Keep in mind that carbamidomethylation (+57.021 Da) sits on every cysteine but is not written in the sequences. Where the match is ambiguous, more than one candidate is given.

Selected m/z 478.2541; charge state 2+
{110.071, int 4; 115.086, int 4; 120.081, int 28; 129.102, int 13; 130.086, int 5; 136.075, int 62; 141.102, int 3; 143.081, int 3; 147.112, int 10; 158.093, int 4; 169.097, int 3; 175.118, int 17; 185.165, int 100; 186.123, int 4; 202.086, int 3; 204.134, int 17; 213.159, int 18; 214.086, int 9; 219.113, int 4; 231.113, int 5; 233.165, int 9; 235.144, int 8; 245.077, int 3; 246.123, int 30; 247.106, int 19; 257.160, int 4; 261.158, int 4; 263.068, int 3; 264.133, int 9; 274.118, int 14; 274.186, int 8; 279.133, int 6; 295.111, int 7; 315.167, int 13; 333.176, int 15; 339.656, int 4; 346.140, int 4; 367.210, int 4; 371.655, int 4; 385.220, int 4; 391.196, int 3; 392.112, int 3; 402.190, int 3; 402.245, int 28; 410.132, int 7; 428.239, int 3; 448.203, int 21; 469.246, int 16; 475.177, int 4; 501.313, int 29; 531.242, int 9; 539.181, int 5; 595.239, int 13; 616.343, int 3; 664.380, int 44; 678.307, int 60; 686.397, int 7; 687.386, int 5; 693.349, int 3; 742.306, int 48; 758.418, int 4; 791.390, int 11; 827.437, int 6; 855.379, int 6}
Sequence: QYYVQVR
Posterior probability: 99%
Chemical formula: C44H66N12O12
Calculated monoisotopic mass: 954.4923 Da
Precursor mass error: +1.4 ppm
Matched intensity: 30%
Bond coverage: 6 of 6
Order not fixed by the main ion series: none
Peaks accounted for:
| m/z | ion |
|---|---|
| 136.075 | imm Y |
| 158.093 | y1-NH3 |
| 175.118 | y1 |
| 257.160 | y2-NH3 |
| 264.133 | a2 |
| 274.118 | b2-H2O |
| 274.186 | y2 |
| 385.220 | y3-NH3 |
| 391.196 | int(YVQ) |
| 402.245 | y3 |
| 469.246 | p-H2O^2+ |
| 501.313 | y4 |
| 664.380 | y5 |
| 827.437 | y6 |

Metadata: Proteolysis: trypsin. Instrument = Q Exactive; fragmentation = HCD.